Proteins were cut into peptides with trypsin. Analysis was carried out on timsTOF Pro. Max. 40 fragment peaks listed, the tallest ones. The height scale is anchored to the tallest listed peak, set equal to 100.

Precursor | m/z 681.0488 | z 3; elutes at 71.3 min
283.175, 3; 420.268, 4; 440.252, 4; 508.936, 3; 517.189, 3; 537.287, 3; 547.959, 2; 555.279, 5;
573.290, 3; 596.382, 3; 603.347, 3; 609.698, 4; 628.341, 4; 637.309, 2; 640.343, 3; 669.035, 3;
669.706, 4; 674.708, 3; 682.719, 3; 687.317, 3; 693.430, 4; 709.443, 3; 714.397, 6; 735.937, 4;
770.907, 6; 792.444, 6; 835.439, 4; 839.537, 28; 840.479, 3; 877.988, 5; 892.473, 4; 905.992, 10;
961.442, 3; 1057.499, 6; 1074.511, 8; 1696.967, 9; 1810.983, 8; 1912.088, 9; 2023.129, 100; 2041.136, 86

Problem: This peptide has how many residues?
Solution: The peptide is 17 residues long.

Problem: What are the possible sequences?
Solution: ESKIDMEQLKPLQQLIK
Estimated confidence: 99%

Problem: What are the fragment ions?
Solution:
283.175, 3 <?>; 420.268, 4 <y7^2+>; 440.252, 4 <b4-H2O>; 508.936, 3 <?>; 517.189, 3 <?>; 537.287, 3 <?>; 547.959, 2 <?>; 555.279, 5 <b5-H2O>;
573.290, 3 <b5>; 596.382, 3 <y10-NH3^2+>; 603.347, 3 <?>; 609.698, 4 <?>; 628.341, 4 <?>; 637.309, 2 <?>; 640.343, 3 <?>; 669.035, 3 <?>;
669.706, 4 <?>; 674.708, 3 <?>; 682.719, 3 <?>; 687.317, 3 <?>; 693.430, 4 <internal-PLQQLI>; 709.443, 3 <?>; 714.397, 6 <?>; 735.937, 4 <?>;
770.907, 6 <b13^2+>; 792.444, 6 <y13^2+>; 835.439, 4 <?>; 839.537, 28 <y7>; 840.479, 3 <y14-NH3^2+>; 877.988, 5 <?>; 892.473, 4 <?>; 905.992, 10 <?>;
961.442, 3 <b8>; 1057.499, 6 <b9-NH3>; 1074.511, 8 <b9>; 1696.967, 9 <y14>; 1810.983, 8 <?>; 1912.088, 9 <y16>; 2023.129, 100 <?>; 2041.136, 86 <precursor>

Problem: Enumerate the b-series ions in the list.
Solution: b5, b8, b9 and b13.

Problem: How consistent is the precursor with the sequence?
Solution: Using the theoretical m/z of 681.0502, one obtains an error of -2.1 ppm.